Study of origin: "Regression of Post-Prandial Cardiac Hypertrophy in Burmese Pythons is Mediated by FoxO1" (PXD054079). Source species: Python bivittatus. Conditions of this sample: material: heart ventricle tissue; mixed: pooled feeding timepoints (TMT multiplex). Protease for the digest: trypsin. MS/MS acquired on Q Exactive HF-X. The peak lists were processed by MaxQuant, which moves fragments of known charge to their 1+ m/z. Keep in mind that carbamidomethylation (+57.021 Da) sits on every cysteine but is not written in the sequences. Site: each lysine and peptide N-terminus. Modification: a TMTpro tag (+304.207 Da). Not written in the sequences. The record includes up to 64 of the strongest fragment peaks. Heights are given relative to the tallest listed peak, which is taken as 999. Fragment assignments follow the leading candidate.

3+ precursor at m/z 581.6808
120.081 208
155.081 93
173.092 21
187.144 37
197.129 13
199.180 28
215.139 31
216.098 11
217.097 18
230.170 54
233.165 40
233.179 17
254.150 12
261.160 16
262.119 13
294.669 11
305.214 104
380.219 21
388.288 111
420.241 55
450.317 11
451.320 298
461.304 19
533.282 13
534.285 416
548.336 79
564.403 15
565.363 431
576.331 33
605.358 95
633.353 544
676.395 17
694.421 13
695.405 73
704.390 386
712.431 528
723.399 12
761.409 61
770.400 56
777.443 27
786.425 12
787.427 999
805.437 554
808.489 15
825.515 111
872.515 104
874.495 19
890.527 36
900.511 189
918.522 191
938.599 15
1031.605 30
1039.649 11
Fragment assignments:
- 451.320: y1 +K
- 565.363: y2 +N
- 712.431: y3 +F
- 825.515: y4 +I
- 938.599: y5 +L
- 1039.649: y6 +T
- 420.241: b1 +D
- 534.285: b2 +N
- 633.353: b3 +V
- 704.390: b4 +A
- 805.437: b5 +T
- 918.522: b6 +L
- 1031.605: b7 +I
- 548.336: y2-NH3
- 694.421: y3-H2O
- 695.405: y3-NH3
- 808.489: y4-NH3
- 787.427: b5-H2O
- 900.511: b6-H2O
- 605.358: a3
- 676.395: a4
- 777.443: a5
- 890.527: a6
- 155.081: int. AT-H2O
- 173.092: int. AT
- 187.144: int. TL-CO
- 197.129: int. TL-H2O
- 215.139: int. TL
- 233.165: int. IF-CO
- 261.160: int. IF
- 262.119: int. FN
- 120.081: imm. F
- 305.214: whole tag
Best candidate: DNVATLIFNK
ID confidence: almost certain, 99%
Precursor error: -1.0 ppm | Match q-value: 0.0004 | Observed mass: 1742.021 Da